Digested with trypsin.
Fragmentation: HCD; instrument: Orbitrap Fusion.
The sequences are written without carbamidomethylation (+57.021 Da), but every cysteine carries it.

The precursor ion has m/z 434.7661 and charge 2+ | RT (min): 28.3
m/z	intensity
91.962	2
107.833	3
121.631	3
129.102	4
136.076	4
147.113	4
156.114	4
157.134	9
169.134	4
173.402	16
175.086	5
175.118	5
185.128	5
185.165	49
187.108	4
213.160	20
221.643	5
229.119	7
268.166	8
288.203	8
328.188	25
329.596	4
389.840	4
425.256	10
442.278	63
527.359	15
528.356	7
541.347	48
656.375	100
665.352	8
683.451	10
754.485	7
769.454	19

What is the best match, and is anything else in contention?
{"VLDVPLGR": "secure, 99%"}

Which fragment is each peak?
175.118 [y1] | 442.278 [y4] | 221.643 [y4++] | 541.347 [y5] | 656.375 [y6] | 769.454 [y7] | 213.160 [b2] | 328.188 [b3] | 425.256 [y4-NH3] | 185.165 [a2] | 229.119 [internal-LD] | 268.166 [internal-PLG]

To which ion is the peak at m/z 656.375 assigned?
The peak at m/z 656.375 is assigned to y6, which represents the last 6 residues (DVPLGR), charge 1+.